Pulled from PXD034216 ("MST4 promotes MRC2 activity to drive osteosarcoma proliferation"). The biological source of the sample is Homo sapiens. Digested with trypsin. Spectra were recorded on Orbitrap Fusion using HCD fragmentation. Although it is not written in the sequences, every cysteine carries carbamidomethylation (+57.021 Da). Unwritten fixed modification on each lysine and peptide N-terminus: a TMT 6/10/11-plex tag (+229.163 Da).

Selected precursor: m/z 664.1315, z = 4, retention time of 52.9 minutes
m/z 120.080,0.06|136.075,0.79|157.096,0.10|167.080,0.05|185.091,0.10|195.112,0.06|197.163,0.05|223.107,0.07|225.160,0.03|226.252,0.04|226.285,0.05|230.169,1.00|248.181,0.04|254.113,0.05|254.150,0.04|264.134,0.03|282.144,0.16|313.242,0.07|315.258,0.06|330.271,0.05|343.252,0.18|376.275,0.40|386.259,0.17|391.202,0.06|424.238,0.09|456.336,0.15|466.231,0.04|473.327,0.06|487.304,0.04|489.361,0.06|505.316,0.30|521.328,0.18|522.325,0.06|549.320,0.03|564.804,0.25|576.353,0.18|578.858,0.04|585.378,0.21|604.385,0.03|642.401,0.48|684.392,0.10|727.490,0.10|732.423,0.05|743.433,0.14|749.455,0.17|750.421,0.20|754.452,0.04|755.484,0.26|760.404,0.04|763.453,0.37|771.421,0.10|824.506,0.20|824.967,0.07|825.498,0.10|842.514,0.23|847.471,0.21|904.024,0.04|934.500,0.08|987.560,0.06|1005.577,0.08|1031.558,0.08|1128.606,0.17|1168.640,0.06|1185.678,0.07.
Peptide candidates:
1. LLEGLSYYKPPSPSSAEK 0.99
Chemical formula: C114[13C]12H200N23[15N]3O35; Calculated monoisotopic mass: 2652.4983 Da; Error: -0.5 ppm; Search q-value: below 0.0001; Source protein: Nucleoporin NUP188 (NUP188, Q5SRE5); Organism: Homo sapiens; Measured neutral mass: 2652.497 Da; Order taken from the database: none
Peak annotations:
m/z 120.080,0.06 [?]|136.075,0.79 [immonium Y]|157.096,0.10 [int. PS-CO]|167.080,0.05 [int. PS-H2O]|185.091,0.10 [int. PS]|195.112,0.06 [int. PP]|197.163,0.05 [?]|223.107,0.07 [?]|225.160,0.03 [?]|226.252,0.04 [?]|226.285,0.05 [?]|230.169,1.00 [intact tag]|248.181,0.04 [?]|254.113,0.05 [?]|254.150,0.04 [?]|264.134,0.03 [int. PPS-H2O]|282.144,0.16 [int. PPS]|313.242,0.07 [?]|315.258,0.06 [a1]|330.271,0.05 [?]|343.252,0.18 [b1]|376.275,0.40 [y1]|386.259,0.17 [?]|391.202,0.06 [?]|424.238,0.09 [y6^2]|456.336,0.15 [b2]|466.231,0.04 [int. PPSPS]|473.327,0.06 [?]|487.304,0.04 [y2-H2O]|489.361,0.06 [?]|505.316,0.30 [y2]|521.328,0.18 [int. YK]|522.325,0.06 [?]|549.320,0.03 [?]|564.804,0.25 [y9^2]|576.353,0.18 [y3]|578.858,0.04 [?]|585.378,0.21 [b3]|604.385,0.03 [?]|642.401,0.48 [b4]|684.392,0.10 [int. YYK]|727.490,0.10 [a5]|732.423,0.05 [?]|743.433,0.14 [y10^2]|749.455,0.17 [?]|750.421,0.20 [y5]|754.452,0.04 [b9-H2O^2]|755.484,0.26 [b5]|760.404,0.04 [?]|763.453,0.37 [b9^2]|771.421,0.10 [int. SYYK]|824.506,0.20 [b6-H2O]|824.967,0.07 [y11^2]|825.498,0.10 [?]|842.514,0.23 [b6]|847.471,0.21 [y6]|904.024,0.04 [b12^2]|934.500,0.08 [y7]|987.560,0.06 [b7-H2O]|1005.577,0.08 [b7]|1031.558,0.08 [y8]|1128.606,0.17 [y9]|1168.640,0.06 [b8]|1185.678,0.07 [?].